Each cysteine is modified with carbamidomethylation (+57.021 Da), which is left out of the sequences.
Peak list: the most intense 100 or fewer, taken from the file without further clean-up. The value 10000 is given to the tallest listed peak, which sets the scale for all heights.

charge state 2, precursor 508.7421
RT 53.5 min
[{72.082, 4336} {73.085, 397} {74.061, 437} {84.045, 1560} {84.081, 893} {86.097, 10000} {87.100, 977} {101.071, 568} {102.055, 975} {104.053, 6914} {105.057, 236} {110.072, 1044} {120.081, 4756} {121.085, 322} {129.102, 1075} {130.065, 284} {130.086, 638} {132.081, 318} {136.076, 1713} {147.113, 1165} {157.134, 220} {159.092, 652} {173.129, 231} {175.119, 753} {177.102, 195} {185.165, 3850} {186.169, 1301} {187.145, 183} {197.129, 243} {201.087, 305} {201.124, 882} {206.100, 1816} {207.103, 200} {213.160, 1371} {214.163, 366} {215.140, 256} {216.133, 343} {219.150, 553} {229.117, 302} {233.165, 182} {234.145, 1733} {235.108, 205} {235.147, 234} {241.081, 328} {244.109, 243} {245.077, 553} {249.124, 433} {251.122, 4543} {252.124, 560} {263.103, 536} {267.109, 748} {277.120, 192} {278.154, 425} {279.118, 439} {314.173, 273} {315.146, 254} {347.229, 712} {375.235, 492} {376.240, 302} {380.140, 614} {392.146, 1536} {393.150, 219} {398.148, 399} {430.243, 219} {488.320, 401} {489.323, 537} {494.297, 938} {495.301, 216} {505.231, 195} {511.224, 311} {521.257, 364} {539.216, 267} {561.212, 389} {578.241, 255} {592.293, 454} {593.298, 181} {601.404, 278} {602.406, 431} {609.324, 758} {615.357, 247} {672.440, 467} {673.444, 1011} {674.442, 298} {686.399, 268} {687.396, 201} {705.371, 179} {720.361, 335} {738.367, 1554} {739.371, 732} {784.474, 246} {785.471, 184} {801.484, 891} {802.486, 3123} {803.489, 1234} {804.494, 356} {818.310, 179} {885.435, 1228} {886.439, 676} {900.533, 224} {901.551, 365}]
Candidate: MFEDFLSK (secure, 99%)
Calculated monoisotopic mass: 1015.4685 Da
Order not fixed by the main ion series: none
Fragment assignments:
86.097	imm L/I
104.053	imm M
120.081	imm F
251.122	a2
234.145	y2
84.045	imm E-H2O
738.367	y6
392.146	FED internal
885.435	y7
147.113	y1
129.102	y1-H2O
87.100	imm L/I 13C
102.055	imm E
494.297	y4
84.081	imm K-NH3
201.124	LS internal
609.324	y5
739.371	y6 13C
347.229	y3
886.439	y7 13C
130.086	y1-NH3
252.124	a2 13C
245.077	ED internal
263.103	DF internal
592.293	y5-NH3
279.118	b2
249.124	FE-CO internal
216.133	y2-H2O
720.361	y6-H2O
121.085	imm F 13C
539.216	FEDF internal
105.057	imm M 13C
235.147	y2 13C
173.129	LS-CO internal
393.150	FED internal 13C
495.301	y4 13C
235.108	DF-CO internal
505.231	EDFL internal
277.120	FE internal
593.298	y5-NH3 13C
Likely co-fragmented peptide: LVEALLSIR (2+, m/z 507.32): y1 175.119, b2 213.160, y3 375.235, y4 488.320, y5 601.404, y6 672.440, y7 801.484

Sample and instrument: Digested with trypsin. Fragmented by HCD.